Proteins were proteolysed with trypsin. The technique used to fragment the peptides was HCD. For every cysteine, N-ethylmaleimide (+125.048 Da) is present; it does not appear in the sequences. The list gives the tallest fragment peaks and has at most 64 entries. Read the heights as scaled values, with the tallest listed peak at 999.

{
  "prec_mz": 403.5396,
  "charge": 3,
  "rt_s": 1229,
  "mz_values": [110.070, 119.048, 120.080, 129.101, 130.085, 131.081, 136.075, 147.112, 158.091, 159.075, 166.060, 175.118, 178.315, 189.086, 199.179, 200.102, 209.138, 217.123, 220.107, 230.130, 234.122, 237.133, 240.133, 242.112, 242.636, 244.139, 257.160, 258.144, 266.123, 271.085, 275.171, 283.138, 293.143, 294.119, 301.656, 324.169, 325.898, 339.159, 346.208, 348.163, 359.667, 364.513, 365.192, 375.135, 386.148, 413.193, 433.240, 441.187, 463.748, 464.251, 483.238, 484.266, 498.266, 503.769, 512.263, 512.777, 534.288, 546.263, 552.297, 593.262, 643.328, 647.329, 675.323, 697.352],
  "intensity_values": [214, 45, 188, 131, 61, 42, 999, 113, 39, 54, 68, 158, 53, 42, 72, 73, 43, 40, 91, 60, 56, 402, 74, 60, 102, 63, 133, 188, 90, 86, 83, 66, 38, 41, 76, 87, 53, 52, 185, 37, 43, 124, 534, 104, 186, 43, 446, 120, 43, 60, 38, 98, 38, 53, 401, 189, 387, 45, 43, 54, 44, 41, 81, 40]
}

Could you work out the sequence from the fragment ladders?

Charge 3+ and m/z 403.5396 put the neutral mass of the precursor at 1207.597 Da.

y series from the C-terminal end, starting value H2O + H+ (19.018):
y1 147.112: +128.094 = K
y2 275.171: +128.059 = Q
y3 346.208: +71.037 = A
y4 433.240: +87.032 = S
y5 534.288: +101.048 = T
y6 697.352: +163.064 = Y
Last y ion to MH+: 511.25 = a stretch that the mass alone does not identify

b series | from N-terminus | start H+ (1.007):
b2 237.133: +236.126 = perhaps H + V (order unknown)
b3 365.192: +128.059 = Q
b4 512.263: +147.071 = F
b5 675.323: +163.060 = Y

These steps get as far as <236.126>QFYTSAQK, leaving the gaps open.

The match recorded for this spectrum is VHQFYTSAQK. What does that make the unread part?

- VH: calculated 236.127, observed 236.126
Total: 1207.599 Da calculated, 1207.597 Da from the precursor.

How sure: 0.99
What each peak is: Imm-H (110.070) | Imm-F (120.080) | y1-H2O (129.101) | y1-NH3 (130.085) | internal-SA-CO (131.081) | Imm-Y (136.075) | y1 (147.112) | internal-SA (159.075) | internal-TS (189.086) | internal-AQ (200.102) | a2 (209.138) | y4++ (217.123) | b2 (237.133) | y2-H2O (257.160) | y2-NH3 (258.144) | internal-HQ (266.123) | y2 (275.171) | y3 (346.208) | b3-NH3 (348.163) | b3 (365.192) | internal-HQF (413.193) | y4 (433.240) | a4 (484.266) | b4 (512.263) | y5 (534.288) | y9-H2O++ (546.263) | a5 (647.329) | b5 (675.323) | y6 (697.352)